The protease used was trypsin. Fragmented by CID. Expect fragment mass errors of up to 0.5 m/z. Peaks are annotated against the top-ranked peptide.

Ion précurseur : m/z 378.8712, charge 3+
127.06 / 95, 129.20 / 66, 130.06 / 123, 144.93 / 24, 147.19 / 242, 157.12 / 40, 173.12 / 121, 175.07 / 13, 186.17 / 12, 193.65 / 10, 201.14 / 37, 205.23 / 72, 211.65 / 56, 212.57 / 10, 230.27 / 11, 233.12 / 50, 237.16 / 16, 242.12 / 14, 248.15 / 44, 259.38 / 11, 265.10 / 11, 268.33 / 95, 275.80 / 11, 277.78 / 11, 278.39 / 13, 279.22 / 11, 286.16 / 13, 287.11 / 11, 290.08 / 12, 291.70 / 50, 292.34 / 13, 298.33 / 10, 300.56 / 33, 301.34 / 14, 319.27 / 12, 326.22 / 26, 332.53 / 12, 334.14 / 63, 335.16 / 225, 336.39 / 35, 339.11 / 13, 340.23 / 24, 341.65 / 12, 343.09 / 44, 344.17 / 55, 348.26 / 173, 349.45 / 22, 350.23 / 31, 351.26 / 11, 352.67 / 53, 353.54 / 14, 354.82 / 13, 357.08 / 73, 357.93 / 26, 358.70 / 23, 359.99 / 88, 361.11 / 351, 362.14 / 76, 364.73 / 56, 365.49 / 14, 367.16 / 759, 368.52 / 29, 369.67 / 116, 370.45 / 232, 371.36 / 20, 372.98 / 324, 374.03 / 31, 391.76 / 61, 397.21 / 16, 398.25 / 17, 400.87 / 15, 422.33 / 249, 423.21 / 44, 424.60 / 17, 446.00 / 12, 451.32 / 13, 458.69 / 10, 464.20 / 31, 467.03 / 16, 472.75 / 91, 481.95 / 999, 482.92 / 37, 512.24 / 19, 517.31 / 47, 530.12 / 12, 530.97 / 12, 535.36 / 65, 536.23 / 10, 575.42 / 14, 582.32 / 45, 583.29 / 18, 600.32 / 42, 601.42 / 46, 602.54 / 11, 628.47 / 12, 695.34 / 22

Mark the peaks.
147.19 y1 | 248.15 y2 | 335.16 y3 | 422.33 y4 | 535.36 y5 | 268.33 y5++ | 481.95 y9++ | 359.99 y10+++ | 173.12 b2 | 600.32 b6 | 129.20 y1-H2O | 130.06 y1-NH3 | 472.75 y9-H2O++ | 340.23 b4-H2O | 582.32 b6-H2O | 348.26 b7-H2O++ | 372.98 parent-H2O+++ | 423.21 y4 M+1 | 536.23 y5 M+1 | 583.29 b6-H2O M+1

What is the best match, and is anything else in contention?
#1 GDGKIELSSTK, 99%